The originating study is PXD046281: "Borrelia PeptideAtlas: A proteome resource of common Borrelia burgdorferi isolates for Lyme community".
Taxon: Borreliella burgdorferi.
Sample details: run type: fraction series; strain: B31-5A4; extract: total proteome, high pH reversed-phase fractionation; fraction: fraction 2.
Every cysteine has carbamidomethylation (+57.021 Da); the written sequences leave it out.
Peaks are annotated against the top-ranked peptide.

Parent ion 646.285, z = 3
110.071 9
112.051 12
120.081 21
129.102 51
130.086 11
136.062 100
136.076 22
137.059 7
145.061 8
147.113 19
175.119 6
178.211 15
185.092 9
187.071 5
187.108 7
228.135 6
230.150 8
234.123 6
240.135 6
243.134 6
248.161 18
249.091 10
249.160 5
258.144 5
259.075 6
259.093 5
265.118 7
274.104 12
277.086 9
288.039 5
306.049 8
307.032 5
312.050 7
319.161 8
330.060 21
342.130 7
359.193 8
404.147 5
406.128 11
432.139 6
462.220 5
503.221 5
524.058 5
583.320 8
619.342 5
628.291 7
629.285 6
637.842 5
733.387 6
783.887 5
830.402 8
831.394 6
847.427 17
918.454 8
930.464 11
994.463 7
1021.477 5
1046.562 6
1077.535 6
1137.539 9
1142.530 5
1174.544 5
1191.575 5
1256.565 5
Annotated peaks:
120.08  imm(F)
129.10  y1-H2O
130.09  y1-NH3
136.08  imm(Y)
147.11  y1
230.15  y2-H2O
248.16  y2
249.09  a2
249.16  y2 M+1
259.08  b2-H2O
277.09  b2
342.13  b3-CH4SO
359.19  y3-H2O
406.13  b3
619.34  y5
628.29  y10(2+)
733.39  y6
830.40  y7-NH3
831.39  y7-NH3 M+1
847.43  y7
930.46  y8-CH4SO
994.46  y8
1077.54  y9-CH4SO
1191.58  y10-CH4SO
Leading candidate: M[Oxidation]EEYLNFM[Oxidation]NNNKETK
Match confidence: 0.99
Calculated mass: 1935.8343 Da
Share of listed intensity explained: 43%
Bond coverage: 9 of 14
Residues the ladder does not order: M1-E2, Y4-L5, N6-F7, N11-E13